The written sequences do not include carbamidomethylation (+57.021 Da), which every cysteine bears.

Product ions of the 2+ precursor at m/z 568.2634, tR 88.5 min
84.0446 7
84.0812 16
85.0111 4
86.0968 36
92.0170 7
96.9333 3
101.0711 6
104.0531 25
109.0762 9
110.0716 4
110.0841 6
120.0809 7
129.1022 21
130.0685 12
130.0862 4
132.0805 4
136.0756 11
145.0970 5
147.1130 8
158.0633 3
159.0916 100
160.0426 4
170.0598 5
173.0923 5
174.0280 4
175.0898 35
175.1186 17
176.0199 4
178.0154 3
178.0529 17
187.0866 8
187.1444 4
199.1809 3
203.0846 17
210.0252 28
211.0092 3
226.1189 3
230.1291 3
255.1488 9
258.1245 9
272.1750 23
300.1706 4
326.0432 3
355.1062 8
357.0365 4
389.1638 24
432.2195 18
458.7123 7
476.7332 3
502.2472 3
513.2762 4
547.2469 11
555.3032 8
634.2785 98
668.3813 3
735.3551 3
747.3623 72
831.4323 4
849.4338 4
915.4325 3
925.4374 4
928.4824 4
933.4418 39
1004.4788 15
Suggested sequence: MAWLSDQER
ID confidence: 0.99
Elemental formula: C48H74N14O16S
Theoretical neutral mass: 1134.5128 Da
Mass error: -0.5 ppm
Explained intensity: 67%
Cleavages seen: 7 of 8
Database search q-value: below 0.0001
Protein: ATPase family AAA domain-containing protein 3A homolog (bor, Q9VEX6)
Location: 575-583
Organism: Drosophila melanogaster
Order not shown by the fragments: Q7-E8
Peaks accounted for: {"y1": 175.1186, "y3": 432.2195, "y4": 547.2469, "y5": 634.2785, "y6": 747.3623, "y7": 933.4418, "y8": 1004.4788, "b2": 203.0846, "b3": 389.1638, "b4": 502.2472, "y7-18": 915.4325, "y7-17(2+)": 458.7123, "a2": 175.0898, "AW-28 internal": 230.1291, "AW internal": 258.1245, "WL-28 internal": 272.1750, "WL internal": 300.1706, "imm E-18": 84.0446, "imm L/I": 86.0968, "imm Q": 101.0711, "imm M": 104.0531, "imm W": 159.0916}

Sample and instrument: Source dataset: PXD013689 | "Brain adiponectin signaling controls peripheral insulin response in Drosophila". The sample is from Drosophila melanogaster. Sample details: material: whole larvae lysate; extract: anti-Myc immunoprecipitation. Digestion enzyme: trypsin. Recorded on Q Exactive.